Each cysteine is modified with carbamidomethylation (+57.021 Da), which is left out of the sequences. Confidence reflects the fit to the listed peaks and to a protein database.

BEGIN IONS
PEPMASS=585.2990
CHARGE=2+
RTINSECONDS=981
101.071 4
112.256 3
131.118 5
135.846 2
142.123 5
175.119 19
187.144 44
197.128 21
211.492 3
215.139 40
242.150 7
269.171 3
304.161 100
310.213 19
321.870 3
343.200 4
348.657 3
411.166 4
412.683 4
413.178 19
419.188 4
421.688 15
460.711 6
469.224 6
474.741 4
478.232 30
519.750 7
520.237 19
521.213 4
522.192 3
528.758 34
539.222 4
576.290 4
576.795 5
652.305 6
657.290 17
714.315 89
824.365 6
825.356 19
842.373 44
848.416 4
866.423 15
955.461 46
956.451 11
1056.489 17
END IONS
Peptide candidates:
  ITLQGHTDER - 99%
Calculated monoisotopic mass: 1168.5836 Da
Error: -0.2 ppm
Intensity explained: 91%
Stretches of unproven order: none
Assignments: 101.071 [imm Q]; 175.119 [y_1]; 187.144 [a_2]; 197.128 [b_2-H2O]; 215.139 [b_2]; 242.150 [internal LQ]; 304.161 [y_2]; 310.213 [b_3-H2O]; 343.200 [internal TLQ]; 348.657 [y_6-H2O++]; 412.683 [y_7-H2O++]; 413.178 [y_7-NH3++]; 419.188 [y_3]; 421.688 [y_7++]; 469.224 [y_8-H2O++]; 478.232 [y_8++]; 519.750 [y_9-H2O++]; 520.237 [y_4]; 528.758 [y_9++]; 576.290 [p-H2O++]; 576.795 [p-H2O++ isotope]; 657.290 [y_5]; 714.315 [y_6]; 824.365 [y_7-H2O]; 825.356 [y_7-NH3]; 842.373 [y_7]; 848.416 [b_8-H2O]; 866.423 [b_8]; 955.461 [y_8]; 1056.489 [y_9]

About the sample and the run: Digest: trypsin. Fragment spectra were generated by HCD and measured on Q Exactive.